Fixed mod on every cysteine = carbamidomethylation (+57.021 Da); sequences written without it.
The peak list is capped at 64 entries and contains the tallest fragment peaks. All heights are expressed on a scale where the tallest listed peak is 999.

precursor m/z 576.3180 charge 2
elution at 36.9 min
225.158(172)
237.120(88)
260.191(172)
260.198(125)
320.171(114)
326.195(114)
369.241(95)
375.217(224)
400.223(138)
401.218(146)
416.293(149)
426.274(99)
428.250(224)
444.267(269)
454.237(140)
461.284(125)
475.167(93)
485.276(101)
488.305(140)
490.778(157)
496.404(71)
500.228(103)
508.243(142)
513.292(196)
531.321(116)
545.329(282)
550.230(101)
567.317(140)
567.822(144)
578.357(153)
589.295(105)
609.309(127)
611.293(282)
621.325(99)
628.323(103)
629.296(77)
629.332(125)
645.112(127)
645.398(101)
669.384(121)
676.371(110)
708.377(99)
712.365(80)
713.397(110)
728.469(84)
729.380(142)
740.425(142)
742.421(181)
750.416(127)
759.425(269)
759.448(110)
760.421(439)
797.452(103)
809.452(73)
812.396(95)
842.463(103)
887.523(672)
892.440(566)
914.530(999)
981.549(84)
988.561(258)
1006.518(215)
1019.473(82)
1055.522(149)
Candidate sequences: {"YTKDVGIDIK": "99%"}
Modifications: none
Chemical formula: C52H86N12O17
Calculated monoisotopic mass: 1150.6234 Da
Precursor mass error: -1.7 ppm
Intensity explained: 31%
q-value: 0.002
Measured neutral mass: 1150.621 Da
Order taken from the database: I9-K10
Peaks accounted for: 237.120 is a2; 260.198 is y2; 375.217 is y3; 444.267 is y8(2+); 488.305 is y4; 508.243 is b4; 545.329 is y5; 567.317 is p-H2O(2+); 567.822 is p-H2O(2+) M+1; 589.295 is b5-H2O; 759.425 is y7; 887.523 is y8; 892.440 is b8; 988.561 is y9

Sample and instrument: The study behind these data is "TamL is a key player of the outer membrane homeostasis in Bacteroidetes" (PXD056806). Sample source (organism): Flavobacterium johnsoniae. Conditions of this sample: medium: CYE medium. Protease for the digest: trypsin. Spectra from timsTOF Pro.